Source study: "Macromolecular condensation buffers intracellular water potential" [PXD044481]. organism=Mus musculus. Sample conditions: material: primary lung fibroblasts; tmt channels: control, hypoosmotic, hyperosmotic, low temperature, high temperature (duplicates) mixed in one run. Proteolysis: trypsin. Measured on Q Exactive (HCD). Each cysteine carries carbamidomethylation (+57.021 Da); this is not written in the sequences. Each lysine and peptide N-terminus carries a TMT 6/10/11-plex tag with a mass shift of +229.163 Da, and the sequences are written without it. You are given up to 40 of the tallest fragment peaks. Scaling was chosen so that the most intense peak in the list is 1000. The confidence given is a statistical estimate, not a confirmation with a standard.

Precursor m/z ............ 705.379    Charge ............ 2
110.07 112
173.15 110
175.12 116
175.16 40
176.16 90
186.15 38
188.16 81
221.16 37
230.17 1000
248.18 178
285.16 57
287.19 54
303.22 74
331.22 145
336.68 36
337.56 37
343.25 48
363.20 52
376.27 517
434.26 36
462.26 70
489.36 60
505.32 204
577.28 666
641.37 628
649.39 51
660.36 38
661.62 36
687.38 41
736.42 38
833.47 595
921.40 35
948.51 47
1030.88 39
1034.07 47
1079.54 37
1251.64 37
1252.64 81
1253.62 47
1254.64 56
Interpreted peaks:
376.27,y1
489.36,y2
649.39,y3
736.42,y4
833.47,y5
948.51,y6
1079.54,y7
331.22,b1
462.26,b2
577.28,b3
921.40,b6
303.22,a1
434.26,a2
230.17,intact tag
Sequence: TMDPSCLK
ID confidence: 99%
PTMs: only the fixed ones
Elemental formula: C54[13C]8H106N12[15N]2O18S2
Cleavages seen: 7 of 7
Source protein: Histone acetyltransferase KAT7 (Kat7, Q5SVQ0)
Location: 599-606
Protein's organism: Mus musculus
Neutral mass: 1408.743 Da